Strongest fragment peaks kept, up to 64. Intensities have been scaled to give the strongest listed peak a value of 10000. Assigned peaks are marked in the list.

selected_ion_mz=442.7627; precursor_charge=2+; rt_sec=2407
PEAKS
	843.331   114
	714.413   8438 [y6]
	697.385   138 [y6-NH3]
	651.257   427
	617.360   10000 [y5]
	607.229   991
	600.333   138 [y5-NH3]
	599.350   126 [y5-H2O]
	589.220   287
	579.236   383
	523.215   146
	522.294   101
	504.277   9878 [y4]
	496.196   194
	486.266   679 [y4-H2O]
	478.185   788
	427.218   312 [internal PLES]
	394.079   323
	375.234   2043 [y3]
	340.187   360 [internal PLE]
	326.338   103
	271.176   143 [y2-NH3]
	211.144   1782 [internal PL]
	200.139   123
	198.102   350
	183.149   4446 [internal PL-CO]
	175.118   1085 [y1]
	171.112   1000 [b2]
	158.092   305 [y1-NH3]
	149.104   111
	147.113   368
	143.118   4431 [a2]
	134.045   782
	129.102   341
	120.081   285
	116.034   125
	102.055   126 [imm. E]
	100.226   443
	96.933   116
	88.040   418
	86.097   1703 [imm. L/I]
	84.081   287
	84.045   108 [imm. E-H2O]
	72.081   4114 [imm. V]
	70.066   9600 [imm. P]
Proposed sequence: AVPLESLR
Confidence in the match: 0.99
Other contenders: none
Modified residues: none | Monoisotopic mass: 883.5127 Da | Precursor error: -2.1 ppm | Intensity explained: 89% | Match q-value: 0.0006 | Protein match: Cytochrome b-c1 complex subunit Rieske, mitochondrial (G4VNI0) | Neutral mass: 883.511 Da | Order not shown by the fragments: A1-V2, S6-L7

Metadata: Material from Schistosoma mansoni was analysed. Experimental condition: material: esophageal fragment of adult worm; time: adult, 45 days after mouse infection. The enzyme used for digestion was trypsin. Mass spectrometer: Q Exactive HF.